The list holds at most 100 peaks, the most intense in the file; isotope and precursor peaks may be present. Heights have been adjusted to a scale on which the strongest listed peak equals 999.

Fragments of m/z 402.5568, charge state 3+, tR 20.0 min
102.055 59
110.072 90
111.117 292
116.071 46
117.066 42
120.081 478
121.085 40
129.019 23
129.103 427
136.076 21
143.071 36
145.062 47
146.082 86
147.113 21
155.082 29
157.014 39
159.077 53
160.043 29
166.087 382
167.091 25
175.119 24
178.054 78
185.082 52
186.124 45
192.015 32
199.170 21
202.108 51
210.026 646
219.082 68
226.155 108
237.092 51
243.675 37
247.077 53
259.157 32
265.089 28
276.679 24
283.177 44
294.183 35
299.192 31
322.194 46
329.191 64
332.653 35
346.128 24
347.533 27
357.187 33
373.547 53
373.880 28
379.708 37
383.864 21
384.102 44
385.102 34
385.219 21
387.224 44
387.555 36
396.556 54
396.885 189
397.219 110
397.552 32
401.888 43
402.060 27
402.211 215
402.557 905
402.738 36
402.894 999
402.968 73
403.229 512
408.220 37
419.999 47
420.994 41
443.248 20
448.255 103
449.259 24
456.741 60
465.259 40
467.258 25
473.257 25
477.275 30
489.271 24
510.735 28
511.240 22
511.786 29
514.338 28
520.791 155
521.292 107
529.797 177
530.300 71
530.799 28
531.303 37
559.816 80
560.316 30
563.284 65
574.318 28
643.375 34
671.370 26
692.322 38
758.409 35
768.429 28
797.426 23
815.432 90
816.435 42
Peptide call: SGKKLEDGPKF
Confidence: 99%
Also possible: none close
Chemical formula: C54H88N14O17 | Monoisotopic mass: 1204.6452 Da | Precursor error: +2.8 ppm | Bond coverage: 9 of 10 | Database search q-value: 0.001 | Stretches of unproven order: K4-L5
Annotation: 102.06 [Imm-E] | 117.07 [a2] | 120.08 [Imm-F] | 121.09 [Imm-F iso1] | 145.06 [b2] | 166.09 [y1] | 167.09 [y1 iso1] | 283.18 [internal GPK] | 294.18 [y2] | 322.19 [b6^2] | 373.55 [y10^3] | 373.88 [y10^3 iso1] | 379.71 [b7^2] | 396.56 [precursor-18^3] | 396.89 [precursor-17^3] | 397.22 [precursor-17^3 iso1] | 397.55 [precursor-17^3 iso2] | 402.56 [precursor^3] | 402.89 [precursor^3 iso1] | 403.23 [precursor^3 iso2] | 408.22 [b8^2] | 448.26 [y4] | 449.26 [y4 iso1] | 456.74 [b9^2] | 467.26 [y8^2] | 511.79 [b10-18^2] | 514.34 [b5] | 520.79 [b10^2] | 521.29 [b10^2 iso1] | 559.82 [y10^2] | 560.32 [y10^2 iso1] | 563.28 [y5] | 643.38 [b6] | 692.32 [y6] | 758.41 [b7] | 797.43 [b8-18] | 815.43 [b8] | 816.44 [b8 iso1]

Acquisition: Organism: Homo sapiens. Human ileum-derived organoids with doxycycline-inducible NEUROG3 were differentiated into enteroendocrine cells to study prohormone processing. CRISPR-Cas9 knockouts of hormone-processing proteases (PCSK1, PCSK2, PCSK1/PCSK2, CPE, CPB1 and others) were compared with parental and wild-type sibling clones by peptidomics of intracellular lysates and stimulated secretomes, in technical triplicates. Experimental condition: genotype: wild type. Digestion enzyme: none used. The measurements were made on Orbitrap Exploris 480.